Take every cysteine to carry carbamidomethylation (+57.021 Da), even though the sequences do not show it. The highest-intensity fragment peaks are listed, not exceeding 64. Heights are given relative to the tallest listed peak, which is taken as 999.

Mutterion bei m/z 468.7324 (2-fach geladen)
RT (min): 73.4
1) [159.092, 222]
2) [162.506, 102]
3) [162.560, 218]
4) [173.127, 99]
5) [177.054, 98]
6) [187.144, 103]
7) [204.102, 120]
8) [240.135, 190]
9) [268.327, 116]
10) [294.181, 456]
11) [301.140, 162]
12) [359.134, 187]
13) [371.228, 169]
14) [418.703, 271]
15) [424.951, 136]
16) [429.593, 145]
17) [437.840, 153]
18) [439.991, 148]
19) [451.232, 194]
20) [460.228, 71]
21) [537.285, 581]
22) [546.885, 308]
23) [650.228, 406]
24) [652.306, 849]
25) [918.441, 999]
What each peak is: immonium W (159.092); y2 (294.181); int(DGW) (359.134); p-17^2+ (460.228); y4 (537.285); y5 (652.306)
Assignment: QGVDGWFK - 0.90
Precursor error: +0.1 ppm
Intensity explained: 36%

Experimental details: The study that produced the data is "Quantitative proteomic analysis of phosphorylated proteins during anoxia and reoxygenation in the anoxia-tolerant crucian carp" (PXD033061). Organism of origin: Carassius carassius. Experimental condition: material: brain; extract: phosphopeptides (TiO2 enrichment). Digested with trypsin. Instrument of acquisition: Q Exactive.